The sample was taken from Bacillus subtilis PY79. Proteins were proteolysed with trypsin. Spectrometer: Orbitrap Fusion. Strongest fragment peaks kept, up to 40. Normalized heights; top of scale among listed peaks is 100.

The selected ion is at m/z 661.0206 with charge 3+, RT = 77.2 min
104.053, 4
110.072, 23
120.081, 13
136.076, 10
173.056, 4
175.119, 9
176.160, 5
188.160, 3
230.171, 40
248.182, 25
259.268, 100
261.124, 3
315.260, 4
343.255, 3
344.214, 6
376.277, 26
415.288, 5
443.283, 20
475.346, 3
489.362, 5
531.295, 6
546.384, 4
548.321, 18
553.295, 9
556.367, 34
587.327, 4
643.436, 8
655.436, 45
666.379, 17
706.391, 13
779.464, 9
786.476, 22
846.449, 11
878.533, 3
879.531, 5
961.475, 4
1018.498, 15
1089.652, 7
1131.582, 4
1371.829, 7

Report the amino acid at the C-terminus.
It is arginine (R).

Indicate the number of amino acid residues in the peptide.
The peptide is 16 residues long.

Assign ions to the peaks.
mz,ion
175.119,y1 +R
548.321,y4 +PYI
706.391,y6 +GT
344.214,b1 +(+229.16)-N
443.283,b2 +V
556.367,b3 +I
655.436,b4 +V
786.476,b5 +M
531.295,y4-NH3
846.449,y8-CH4SO
961.475,y9-CH4SO
1018.498,y10-CH4SO
1131.582,y11-CH4SO
415.288,a2
104.053,M immonium
136.076,Y immonium
230.171,cleaved tag

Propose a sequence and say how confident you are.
{"(+229.16)-NVIVMIGDGM(+15.99)GTPYIR": 0.98}

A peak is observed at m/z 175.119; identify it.
That peak, m/z 175.119, is y1: the last residue (R), charge 1+.